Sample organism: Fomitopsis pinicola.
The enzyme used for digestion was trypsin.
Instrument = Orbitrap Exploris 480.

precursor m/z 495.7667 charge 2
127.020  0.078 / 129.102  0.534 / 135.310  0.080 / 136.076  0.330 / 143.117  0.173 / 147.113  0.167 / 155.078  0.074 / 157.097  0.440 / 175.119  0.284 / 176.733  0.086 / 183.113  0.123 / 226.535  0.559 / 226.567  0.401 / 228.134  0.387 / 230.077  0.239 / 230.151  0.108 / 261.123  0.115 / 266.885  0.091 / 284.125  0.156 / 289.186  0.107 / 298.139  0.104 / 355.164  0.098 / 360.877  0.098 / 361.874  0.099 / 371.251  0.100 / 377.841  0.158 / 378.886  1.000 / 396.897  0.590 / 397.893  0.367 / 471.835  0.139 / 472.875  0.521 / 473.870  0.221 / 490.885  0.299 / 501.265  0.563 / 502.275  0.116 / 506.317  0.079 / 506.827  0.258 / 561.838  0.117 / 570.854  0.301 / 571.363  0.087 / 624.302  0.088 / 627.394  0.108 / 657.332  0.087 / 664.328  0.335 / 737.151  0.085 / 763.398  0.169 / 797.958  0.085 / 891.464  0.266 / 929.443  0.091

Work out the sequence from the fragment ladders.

The neutral mass of the precursor (m/z 495.7667, 2+) is 989.519 Da.

The y ladder begins at 19.018 (water plus a proton) and is read from the C-terminus:
y1 147.113: +128.095 = K
y3 289.186: +142.073 = possibly A + A
y5 501.265: +212.079 = possibly D + P
y6 664.328: +163.063 = Y
y7 763.398: +99.070 = V
The last y ion falls 227.13 short of MH+, which corresponds to possibly A + R, or L/I + N, or Q + V

b series, N-terminal end first, starting from the mass of a proton (1.007):
b? 157.097: +156.090 = possibly R, or G + V
b? 228.134: +71.037 = A

What the steps support is (156.090 Da)AVY(212.079 Da)(142.073 Da)K; they leave the rest open.

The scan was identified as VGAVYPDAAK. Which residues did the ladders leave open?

The gap of 156.090 is VG, calculated 156.090.
The gap of 212.079 is PD, calculated 212.080.
The gap of 142.073 is AA, calculated 142.074.
Its calculated mass is 989.518 Da, and the precursor gives 989.519.

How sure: 99%
Annotated peaks: 501.265: y5, 129.102: a2, 157.097: b2, 228.134: b3, 664.328: y6, 136.076: Y immonium, 763.398: y7, 147.113: y1, 284.125: int(PDA), 289.186: y3